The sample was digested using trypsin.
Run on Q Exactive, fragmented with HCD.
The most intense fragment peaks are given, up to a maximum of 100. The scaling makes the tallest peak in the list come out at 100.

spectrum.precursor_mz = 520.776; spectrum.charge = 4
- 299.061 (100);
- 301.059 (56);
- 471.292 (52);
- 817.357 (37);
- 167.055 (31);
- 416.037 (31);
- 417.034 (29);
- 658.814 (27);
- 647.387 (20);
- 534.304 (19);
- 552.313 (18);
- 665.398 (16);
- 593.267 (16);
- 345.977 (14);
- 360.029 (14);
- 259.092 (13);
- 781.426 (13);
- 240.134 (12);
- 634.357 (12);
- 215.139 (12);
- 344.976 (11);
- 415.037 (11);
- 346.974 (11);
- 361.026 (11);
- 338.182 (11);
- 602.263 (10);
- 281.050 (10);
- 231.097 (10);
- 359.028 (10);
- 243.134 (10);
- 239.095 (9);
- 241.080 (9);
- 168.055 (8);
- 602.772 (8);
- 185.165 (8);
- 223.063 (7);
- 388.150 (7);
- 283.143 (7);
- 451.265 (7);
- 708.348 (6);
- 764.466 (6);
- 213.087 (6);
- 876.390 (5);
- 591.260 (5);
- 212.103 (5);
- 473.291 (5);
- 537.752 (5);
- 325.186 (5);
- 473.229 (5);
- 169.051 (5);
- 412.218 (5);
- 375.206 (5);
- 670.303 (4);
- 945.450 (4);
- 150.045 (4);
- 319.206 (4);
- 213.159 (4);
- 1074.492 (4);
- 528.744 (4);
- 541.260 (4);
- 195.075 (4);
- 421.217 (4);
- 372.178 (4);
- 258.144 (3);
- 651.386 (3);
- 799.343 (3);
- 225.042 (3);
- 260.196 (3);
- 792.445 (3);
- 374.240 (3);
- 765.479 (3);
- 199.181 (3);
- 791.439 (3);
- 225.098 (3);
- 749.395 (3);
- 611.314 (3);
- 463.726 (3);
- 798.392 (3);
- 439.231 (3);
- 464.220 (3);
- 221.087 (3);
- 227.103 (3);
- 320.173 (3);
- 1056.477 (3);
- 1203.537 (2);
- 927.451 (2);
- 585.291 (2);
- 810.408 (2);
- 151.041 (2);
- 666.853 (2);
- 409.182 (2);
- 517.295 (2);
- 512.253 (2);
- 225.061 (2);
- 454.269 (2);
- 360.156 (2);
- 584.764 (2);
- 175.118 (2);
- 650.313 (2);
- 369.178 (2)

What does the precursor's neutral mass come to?
M = (m/z − 1.00728) × 4 = 2079.075 Da.

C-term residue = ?
Glutamate, E.

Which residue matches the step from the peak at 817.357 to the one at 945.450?
Measured gap 128.093 versus residue mass 128.095: a match to lysine (K).

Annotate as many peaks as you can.
y7 at 817.357 | y11^2 at 658.814 | b6-H2O at 647.387 | b5-H2O at 534.304 | b5 at 552.313 | b6 at 665.398 | y10-H2O^2 at 593.267 | y2-H2O at 259.092 | b3 at 338.182 | b4 at 451.265 | y12^2 at 708.348 | b7 at 764.466 | y5 at 591.260 | y9^2 at 537.752 | y8^2 at 473.229 | internal-KPEG at 412.218 | internal-PEGKEE at 670.303 | y8 at 945.450 | y9 at 1074.492 | y9-H2O^2 at 528.744 | internal-PEGKE at 541.260 | internal-LEE at 372.178 | y7-H2O at 799.343 | internal-SHIT at 439.231 | y8-H2O^2 at 464.220 | b3-H2O at 320.173 | y9-H2O at 1056.477 | y10 at 1203.537 | y7^2 at 409.182 | b12^3 at 454.269

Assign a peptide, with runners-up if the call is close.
{"LSHITIVLEEKPEGKEEE": "99%"}